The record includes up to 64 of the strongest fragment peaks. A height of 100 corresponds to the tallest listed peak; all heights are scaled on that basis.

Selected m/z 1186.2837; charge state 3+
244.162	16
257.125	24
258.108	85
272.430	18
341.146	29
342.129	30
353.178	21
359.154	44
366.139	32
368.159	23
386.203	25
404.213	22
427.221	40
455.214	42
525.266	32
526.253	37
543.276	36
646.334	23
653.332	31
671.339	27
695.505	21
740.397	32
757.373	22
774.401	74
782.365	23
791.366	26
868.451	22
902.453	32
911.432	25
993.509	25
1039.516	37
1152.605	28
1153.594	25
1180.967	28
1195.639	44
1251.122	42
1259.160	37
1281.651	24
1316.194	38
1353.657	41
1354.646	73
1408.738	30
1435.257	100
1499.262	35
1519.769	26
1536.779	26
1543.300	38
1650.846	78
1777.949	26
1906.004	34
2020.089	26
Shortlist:
  QETLAQQQLQLEQIQQLQQQLHQQLEEQK, probability 0.99
Modifications: none
Formula: C151H250N46O53
Mass error: +0.3 ppm
Order taken from the database: Q1-E2, Q7-L9, Q10-I14, Q16-L17, L25-E26, E27-K29
Assignments: y3 (404.213) | y5 (646.334) | y6 (774.401) | y7 (902.453) | y8 (1039.516) | y9 (1152.605) | y11 (1408.738) | y12 (1536.779) | y14 (1777.949) | y15 (1906.004) | y20(2+) (1259.160) | y25(2+) (1543.300) | b2 (258.108) | b3 (359.154) | b5 (543.276) | b6 (671.339) | y3-H2O (386.203) | y6-NH3 (757.373) | y12-NH3 (1519.769) | y23-NH3(2+) (1435.257) | y24-NH3(2+) (1499.262) | b3-H2O (341.146) | b3-NH3 (342.129) | b4-NH3 (455.214) | b5-H2O (525.266) | b5-NH3 (526.253) | b6-H2O (653.332) | b7-NH3 (782.365) | internal QQ (257.125)

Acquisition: Derived from Mus musculus. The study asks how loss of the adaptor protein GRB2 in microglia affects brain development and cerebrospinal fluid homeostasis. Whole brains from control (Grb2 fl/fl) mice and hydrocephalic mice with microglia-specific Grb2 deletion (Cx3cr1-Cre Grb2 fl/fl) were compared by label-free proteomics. Sample details: material: whole brain; genotype: wild type (Grb2 fl/fl control). Cleaved with trypsin. Mass spectrometer Q Exactive Plus, fragmentation HCD.